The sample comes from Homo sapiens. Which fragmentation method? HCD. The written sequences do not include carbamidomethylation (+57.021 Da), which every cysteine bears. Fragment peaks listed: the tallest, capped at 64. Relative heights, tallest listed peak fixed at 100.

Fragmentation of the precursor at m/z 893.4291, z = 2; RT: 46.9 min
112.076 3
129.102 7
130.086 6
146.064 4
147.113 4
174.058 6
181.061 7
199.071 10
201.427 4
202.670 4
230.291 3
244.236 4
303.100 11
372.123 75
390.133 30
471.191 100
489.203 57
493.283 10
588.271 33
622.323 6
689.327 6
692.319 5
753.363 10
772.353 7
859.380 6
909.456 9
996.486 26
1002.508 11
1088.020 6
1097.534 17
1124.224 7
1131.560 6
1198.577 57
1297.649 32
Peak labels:
y1 +K	147.11
y4 +SMK	493.28
y5 +E	622.32
y6 +M	753.36
y8 +GV	909.46
y9 +S	996.49
y10 +T	1097.53
y11 +T	1198.58
y12 +V	1297.65
b1 +(ac)-M	174.06
b2 +E	303.10
b3 +S	390.13
b4 +V	489.20
b5 +V	588.27
y1-H2O	129.10
y1-NH3	130.09
b3-H2O	372.12
b4-H2O	471.19
b7-H2O	772.35
b8-H2O	859.38
a1	146.06
Top hit: (ac)-MESVVTTSGVMESMKK
Certainty: almost certain
Lower-ranked matches: n/a
Modifications: acetylation on the N-terminus; Molecular formula: C73H128N18O27S3; Calculated mass: 1784.8358 Da; Error: +4.4 ppm; Protein match: Protein GPR107 (GPR107, Q5VW38); Residues: 566-581; Residues the ladder does not order: G9-V10, S13-K15